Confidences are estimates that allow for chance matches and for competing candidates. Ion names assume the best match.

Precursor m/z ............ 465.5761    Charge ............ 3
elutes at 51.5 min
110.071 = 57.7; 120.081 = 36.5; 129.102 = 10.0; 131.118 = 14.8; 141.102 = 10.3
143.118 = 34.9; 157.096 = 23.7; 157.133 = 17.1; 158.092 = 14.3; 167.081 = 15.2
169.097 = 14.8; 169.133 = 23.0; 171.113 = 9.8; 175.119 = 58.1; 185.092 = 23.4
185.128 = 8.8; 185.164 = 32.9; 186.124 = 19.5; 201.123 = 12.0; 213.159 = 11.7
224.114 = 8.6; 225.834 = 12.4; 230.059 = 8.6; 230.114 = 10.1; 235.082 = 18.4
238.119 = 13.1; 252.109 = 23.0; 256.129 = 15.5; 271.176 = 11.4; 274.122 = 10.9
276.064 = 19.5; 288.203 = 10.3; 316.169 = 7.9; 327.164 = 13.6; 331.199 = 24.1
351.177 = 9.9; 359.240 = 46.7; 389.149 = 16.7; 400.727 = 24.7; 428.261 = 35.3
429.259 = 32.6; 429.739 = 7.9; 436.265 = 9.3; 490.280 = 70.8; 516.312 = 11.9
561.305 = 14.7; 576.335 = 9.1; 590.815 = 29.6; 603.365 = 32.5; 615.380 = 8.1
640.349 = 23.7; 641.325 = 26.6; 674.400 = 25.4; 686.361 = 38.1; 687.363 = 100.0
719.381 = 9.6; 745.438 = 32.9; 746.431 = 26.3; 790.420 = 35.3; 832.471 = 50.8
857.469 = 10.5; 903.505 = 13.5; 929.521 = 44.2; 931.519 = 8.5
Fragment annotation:
120.081  imm(F)
129.102  y1-H2O
157.096  y3-H2O++
274.122  b2
331.199  y3
389.149  b3
516.312  y4
561.305  y9++
615.380  y5
641.325  y10++
746.431  y6
ID: LC(cam)DLFMVK(cam)PSK [40%]

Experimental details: This one is from Homo sapiens. The sample: strain: Expi293F; material: purified recombinant PBAF complex bound to acetylated nucleosome; treatment: DSS cross-linking with ADP-BeF3. The sample was digested using trypsin. Instrument: Q Exactive (fragmentation by HCD).